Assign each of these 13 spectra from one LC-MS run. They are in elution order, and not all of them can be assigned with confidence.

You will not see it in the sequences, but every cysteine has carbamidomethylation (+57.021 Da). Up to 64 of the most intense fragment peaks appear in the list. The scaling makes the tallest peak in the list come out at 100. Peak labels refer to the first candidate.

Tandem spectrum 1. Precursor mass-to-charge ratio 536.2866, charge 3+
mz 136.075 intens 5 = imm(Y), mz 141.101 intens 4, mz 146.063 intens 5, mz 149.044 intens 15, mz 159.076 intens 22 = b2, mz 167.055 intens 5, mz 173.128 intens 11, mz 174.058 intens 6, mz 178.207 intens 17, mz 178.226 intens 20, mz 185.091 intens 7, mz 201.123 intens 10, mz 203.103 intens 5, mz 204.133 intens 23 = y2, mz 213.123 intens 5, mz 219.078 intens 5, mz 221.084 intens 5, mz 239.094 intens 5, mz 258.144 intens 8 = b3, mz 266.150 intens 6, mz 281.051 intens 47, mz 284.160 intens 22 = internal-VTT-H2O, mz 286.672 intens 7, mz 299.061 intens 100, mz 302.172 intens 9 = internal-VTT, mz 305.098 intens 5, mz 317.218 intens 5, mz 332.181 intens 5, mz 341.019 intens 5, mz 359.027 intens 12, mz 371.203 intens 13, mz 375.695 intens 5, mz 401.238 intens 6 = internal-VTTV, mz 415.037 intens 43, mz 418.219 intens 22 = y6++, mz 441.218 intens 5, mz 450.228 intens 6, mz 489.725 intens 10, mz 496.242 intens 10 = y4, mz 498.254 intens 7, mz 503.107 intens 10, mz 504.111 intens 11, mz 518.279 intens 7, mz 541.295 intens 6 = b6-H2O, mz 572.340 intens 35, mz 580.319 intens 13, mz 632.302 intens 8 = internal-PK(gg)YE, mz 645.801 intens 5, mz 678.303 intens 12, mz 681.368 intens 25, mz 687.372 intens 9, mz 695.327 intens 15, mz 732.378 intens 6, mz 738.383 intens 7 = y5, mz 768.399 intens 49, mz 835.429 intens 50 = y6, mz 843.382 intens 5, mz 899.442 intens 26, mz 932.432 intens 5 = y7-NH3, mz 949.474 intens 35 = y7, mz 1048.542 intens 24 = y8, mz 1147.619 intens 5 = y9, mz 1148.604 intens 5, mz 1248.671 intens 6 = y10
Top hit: SAVTTVVNPK(gg)YEGK
Posterior probability: 0.98
Formula: C70H115N19O24 | Intensity explained: 30% | Cleavages seen: 10 of 13

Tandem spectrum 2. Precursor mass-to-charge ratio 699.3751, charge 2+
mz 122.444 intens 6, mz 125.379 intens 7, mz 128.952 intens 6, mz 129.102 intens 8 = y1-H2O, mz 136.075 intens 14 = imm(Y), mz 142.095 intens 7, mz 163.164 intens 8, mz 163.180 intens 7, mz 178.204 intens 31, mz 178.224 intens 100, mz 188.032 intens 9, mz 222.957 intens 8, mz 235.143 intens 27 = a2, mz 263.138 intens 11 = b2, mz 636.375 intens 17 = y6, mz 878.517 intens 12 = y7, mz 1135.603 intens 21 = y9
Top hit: YVEQK(gg)AGITFK
Posterior probability: 0.90
Formula: C64H100N16O19 | Intensity explained: 37% | Cleavages seen: 3 of 10

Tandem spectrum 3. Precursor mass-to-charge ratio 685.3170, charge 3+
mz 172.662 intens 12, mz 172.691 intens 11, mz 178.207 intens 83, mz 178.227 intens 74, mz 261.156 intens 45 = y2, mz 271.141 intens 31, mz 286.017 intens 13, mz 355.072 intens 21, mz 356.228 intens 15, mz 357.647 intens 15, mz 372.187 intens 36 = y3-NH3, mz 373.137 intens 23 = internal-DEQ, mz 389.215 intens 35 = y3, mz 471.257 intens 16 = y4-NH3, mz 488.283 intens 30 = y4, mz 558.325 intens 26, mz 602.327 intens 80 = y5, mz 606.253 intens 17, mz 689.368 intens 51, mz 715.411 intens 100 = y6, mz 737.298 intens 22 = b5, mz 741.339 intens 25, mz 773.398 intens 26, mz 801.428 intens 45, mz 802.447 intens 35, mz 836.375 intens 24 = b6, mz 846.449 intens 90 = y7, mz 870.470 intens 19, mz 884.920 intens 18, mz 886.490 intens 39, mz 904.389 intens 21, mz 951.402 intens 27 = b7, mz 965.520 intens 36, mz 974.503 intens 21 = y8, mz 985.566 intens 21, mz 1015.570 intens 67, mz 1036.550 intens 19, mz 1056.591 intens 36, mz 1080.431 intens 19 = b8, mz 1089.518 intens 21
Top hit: M(ox)SMK(gg)EVDEQMLNVQNK
Posterior probability: 0.60
Next best: MSM(ox)K(gg)EVDEQMLNVQNK - 0.35

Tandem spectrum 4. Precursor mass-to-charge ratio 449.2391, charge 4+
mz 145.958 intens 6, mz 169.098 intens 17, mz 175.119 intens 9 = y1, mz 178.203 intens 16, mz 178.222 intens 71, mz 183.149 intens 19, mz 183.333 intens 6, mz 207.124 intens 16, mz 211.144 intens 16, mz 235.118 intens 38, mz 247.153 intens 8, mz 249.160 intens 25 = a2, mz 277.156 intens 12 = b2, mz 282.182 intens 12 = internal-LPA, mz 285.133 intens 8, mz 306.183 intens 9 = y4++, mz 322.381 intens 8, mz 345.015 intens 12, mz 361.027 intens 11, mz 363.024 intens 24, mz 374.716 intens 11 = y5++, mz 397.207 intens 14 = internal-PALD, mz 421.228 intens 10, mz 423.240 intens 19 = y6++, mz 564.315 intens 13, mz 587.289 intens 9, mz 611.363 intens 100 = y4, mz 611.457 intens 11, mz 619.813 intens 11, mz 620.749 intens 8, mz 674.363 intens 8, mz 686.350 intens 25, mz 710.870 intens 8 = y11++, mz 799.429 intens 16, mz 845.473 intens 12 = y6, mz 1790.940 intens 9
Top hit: YLPALDEFPHPPK(gg)R
Posterior probability: 0.90
Formula: C84H124N22O22 | Intensity explained: 37% | Cleavages seen: 6 of 13

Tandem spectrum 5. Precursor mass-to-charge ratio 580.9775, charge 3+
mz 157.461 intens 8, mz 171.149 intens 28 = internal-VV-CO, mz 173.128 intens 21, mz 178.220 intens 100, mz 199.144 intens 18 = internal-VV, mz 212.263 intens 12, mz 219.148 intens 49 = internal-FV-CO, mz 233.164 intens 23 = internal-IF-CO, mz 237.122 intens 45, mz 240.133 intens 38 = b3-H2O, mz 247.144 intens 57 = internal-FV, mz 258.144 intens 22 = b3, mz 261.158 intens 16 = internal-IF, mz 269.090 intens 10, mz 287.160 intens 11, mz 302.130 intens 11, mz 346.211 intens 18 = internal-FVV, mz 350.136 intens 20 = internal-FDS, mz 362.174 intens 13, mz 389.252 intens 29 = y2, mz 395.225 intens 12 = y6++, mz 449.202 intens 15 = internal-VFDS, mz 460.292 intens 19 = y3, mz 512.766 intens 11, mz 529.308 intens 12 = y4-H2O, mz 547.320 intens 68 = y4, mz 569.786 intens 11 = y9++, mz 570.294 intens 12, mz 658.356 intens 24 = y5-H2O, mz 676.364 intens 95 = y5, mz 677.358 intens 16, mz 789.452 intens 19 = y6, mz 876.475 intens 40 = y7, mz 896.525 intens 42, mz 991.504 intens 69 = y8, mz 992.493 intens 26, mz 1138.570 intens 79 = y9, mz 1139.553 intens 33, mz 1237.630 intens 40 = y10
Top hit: GSIFVVFDSIESAK(gg)K
Posterior probability: 0.95
Next best: GSIFVVFDSIESAKK(gg) - 0.05
Formula: C79H125N19O25 | Intensity explained: 69% | Cleavages seen: 10 of 14

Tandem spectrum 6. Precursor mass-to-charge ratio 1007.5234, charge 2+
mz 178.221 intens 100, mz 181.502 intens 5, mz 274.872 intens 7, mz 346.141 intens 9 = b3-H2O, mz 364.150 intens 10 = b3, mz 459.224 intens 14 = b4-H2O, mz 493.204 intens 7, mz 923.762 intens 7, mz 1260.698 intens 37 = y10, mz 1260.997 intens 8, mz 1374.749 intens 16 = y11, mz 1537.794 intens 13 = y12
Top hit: DFTIYNPNLLTASK(gg)FR
Posterior probability: 0.90
Formula: C92H140N24O27 | Intensity explained: 42% | Cleavages seen: 4 of 15

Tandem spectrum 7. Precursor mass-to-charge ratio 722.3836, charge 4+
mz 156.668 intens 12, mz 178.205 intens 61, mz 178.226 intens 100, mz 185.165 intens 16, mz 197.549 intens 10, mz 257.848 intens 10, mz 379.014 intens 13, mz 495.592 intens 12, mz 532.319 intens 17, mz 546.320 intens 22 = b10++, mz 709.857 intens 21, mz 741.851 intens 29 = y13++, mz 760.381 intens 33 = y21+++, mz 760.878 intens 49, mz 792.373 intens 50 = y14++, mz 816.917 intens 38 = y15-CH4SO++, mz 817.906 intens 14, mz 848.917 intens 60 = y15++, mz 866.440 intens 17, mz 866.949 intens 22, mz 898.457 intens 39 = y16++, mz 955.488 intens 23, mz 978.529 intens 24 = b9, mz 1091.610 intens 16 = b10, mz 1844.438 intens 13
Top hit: GFFKKGDVVIVLTGWRPGSGFTNTM(ox)R
Posterior probability: 0.60

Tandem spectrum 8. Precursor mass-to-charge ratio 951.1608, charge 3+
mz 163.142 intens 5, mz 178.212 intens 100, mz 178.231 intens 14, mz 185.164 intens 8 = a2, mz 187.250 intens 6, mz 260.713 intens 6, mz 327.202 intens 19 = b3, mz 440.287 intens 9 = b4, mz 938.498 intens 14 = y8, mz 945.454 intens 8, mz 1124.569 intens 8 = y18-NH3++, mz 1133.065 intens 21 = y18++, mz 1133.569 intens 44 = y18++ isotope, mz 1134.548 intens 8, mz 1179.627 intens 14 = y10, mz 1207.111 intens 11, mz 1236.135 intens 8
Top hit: IVNLFPQCTK(gg)DEIQIYQSNLSVK
Posterior probability: 0.60

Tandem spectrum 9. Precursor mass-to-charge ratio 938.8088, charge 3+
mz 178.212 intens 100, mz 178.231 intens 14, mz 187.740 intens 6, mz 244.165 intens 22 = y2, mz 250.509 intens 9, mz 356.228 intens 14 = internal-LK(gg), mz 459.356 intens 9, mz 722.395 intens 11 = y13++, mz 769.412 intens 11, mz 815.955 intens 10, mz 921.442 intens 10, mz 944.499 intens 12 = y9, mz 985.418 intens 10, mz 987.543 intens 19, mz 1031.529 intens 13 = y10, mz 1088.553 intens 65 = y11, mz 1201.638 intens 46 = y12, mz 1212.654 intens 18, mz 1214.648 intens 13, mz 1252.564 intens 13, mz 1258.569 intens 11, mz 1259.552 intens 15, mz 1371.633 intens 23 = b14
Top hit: APGMNTIDQGMAALK(gg)LGSTEVASNVPK
Posterior probability: 0.90
Formula: C118H200N34O41S2 | Intensity explained: 43% | Cleavages seen: 6 of 26

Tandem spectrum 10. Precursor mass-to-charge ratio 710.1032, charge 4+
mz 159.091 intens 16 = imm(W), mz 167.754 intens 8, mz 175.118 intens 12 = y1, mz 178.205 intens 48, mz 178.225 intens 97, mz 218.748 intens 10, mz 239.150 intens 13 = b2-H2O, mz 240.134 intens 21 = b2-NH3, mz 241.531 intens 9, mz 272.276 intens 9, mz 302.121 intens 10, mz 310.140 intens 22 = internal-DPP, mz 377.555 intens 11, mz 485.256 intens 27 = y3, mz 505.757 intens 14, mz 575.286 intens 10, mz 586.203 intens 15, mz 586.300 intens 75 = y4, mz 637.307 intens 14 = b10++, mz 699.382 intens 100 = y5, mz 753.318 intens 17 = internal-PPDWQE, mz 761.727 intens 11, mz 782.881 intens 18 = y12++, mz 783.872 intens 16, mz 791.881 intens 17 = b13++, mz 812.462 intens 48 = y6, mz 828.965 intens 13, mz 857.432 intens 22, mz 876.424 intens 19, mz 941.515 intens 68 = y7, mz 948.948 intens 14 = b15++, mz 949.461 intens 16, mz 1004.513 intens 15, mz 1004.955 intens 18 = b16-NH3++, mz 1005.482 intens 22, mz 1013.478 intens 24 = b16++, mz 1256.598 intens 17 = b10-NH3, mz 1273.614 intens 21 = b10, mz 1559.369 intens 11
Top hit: QKPNLGK(gg)YDDPPDWQEILTYFR
Posterior probability: 0.85
Next best: QK(gg)PNLGKYDDPPDWQEILTYFR - 0.05
Formula: C130H189N33O39 | Intensity explained: 59% | Cleavages seen: 8 of 21

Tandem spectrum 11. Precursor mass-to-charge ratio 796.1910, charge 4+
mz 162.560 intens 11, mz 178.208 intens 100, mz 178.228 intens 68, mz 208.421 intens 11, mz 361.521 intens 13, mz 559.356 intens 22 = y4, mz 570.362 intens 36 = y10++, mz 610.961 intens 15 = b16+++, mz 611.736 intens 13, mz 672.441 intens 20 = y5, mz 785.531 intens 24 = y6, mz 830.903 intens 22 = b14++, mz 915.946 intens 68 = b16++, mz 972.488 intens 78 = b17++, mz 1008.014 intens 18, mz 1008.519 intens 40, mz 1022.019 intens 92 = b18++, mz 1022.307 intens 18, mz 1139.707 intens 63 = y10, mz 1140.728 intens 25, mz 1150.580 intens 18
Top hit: RAFSEADMERPLQELGLVPSAVLIVAK(gg)K
Posterior probability: 0.80
Next best: RAFSEADMERPLQELGLVPSAVLIVAKK(gg) - 0.10

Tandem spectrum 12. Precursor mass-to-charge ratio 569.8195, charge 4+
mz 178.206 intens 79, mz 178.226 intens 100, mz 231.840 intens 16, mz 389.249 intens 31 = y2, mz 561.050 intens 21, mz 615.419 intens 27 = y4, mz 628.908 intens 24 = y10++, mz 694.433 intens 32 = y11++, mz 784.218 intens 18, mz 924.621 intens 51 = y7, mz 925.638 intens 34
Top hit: FDDPGLMLMGFKPLVLLK(gg)K
Posterior probability: 0.85
Formula: C107H174N24O26S2 | Intensity explained: 38% | Cleavages seen: 5 of 18

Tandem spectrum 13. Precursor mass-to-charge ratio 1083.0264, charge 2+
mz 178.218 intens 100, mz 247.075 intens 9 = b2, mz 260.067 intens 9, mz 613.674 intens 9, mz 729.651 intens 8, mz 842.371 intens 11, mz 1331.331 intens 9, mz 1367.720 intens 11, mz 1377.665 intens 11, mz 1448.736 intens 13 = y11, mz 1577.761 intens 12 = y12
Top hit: DMIDLEANFEK(gg)IENELK
Posterior probability: 0.55

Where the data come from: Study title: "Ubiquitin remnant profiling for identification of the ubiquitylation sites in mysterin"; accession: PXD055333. Sample organism: Homo sapiens. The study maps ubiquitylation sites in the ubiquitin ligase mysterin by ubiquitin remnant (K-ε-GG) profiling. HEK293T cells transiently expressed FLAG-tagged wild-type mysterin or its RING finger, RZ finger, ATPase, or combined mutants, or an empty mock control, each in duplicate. Recorded for this sample: strain: HEK293T; material: cells; genotype: mysterin RZ finger mutant (H4509A) overexpression; extract: K-ε-GG ubiquitin remnant peptide enrichment. Proteolysis was carried out with trypsin. Setup: Orbitrap Fusion Lumos, HCD.